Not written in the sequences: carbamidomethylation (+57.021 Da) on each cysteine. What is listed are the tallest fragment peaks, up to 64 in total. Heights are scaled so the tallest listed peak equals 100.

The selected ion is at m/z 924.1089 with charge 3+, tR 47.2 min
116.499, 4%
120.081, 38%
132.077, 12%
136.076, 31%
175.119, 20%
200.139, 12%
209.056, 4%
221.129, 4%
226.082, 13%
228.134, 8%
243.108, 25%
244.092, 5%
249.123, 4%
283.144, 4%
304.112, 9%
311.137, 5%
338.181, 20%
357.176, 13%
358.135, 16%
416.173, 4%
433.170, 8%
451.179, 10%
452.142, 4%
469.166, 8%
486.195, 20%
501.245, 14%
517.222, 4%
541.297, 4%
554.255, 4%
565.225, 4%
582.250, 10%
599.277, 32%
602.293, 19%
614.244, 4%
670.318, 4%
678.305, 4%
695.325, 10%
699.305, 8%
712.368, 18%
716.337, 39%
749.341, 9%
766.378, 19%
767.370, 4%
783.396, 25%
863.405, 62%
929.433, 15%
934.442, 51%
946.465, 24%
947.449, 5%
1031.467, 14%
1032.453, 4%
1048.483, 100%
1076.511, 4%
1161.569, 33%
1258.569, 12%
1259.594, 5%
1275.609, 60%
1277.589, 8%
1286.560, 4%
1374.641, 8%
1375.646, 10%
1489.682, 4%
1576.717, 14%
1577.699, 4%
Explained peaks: 175.119 -> y1, 338.181 -> y2, 501.245 -> y3, 602.293 -> y4, 716.337 -> y5, 863.405 -> y6, 934.442 -> y7, 1048.483 -> y8, 1161.569 -> y9, 1275.609 -> y10, 243.108 -> b2, 358.135 -> b3, 486.195 -> b4, 599.277 -> b5, 712.368 -> b6, 783.396 -> b7, 946.465 -> b8, 699.305 -> y5-17, 1031.467 -> y8-17, 1258.569 -> y10-17, 226.082 -> b2-17, 469.166 -> b4-17, 582.250 -> b5-17, 766.378 -> b7-17, 929.433 -> b8-17, 1076.511 -> b9-17, 200.139 -> int(NL-28), 221.129 -> int(FT-28), 228.134 -> int(NL), 244.092 -> int(QD), 249.123 -> int(FT), 283.144 -> int(YF-28), 304.112 -> int(TSD), 311.137 -> int(YF), 357.176 -> int(DQL), 451.179 -> int(FTSD), 120.081 -> immonium F, 136.076 -> immonium Y
Putative peptide: NQDQLLAYFTSDVNLNAFNTYYR, probability 0.99
PTMs: none
Formula: C125H180N32O40
Precursor error: +0.5 ppm
Order taken from the database: N1-Q2, F9-V13

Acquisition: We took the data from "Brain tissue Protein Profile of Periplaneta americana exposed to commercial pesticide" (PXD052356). The sample was sourced from Periplaneta americana. The sample: material: brain tissue; treatment: commercial pesticide (Laxman Rekha). The enzyme used for digestion was trypsin. Setup: Q Exactive, HCD.